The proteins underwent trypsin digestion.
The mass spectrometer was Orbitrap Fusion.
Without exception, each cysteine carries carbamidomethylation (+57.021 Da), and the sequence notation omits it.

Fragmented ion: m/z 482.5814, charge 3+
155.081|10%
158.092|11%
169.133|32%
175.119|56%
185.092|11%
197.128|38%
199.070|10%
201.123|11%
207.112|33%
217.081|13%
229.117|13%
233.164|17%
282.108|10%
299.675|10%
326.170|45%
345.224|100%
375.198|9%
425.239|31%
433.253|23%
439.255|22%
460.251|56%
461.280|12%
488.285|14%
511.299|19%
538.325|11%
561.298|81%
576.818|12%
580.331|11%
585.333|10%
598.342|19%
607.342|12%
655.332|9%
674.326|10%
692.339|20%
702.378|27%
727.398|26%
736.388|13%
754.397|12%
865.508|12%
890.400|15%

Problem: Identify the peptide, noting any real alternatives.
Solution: VPVEISEMTDGIR 0.99

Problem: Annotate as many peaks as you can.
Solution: y1-NH3 158.09, a2 169.13, y1 175.12, b2 197.13, internal-SE-H2O 199.07, internal-IS 201.12, internal-SE 217.08, internal-VE 229.12, internal-PVE 326.17, y3 345.22, b4 425.24, internal-PVEI 439.26, y4 460.25, b5 538.33, y5 561.30, b6-H2O 607.34, internal-PVEISE 655.33, y6-H2O 674.33, y6 692.34, b7-H2O 736.39, b7 754.40, y8-H2O 890.40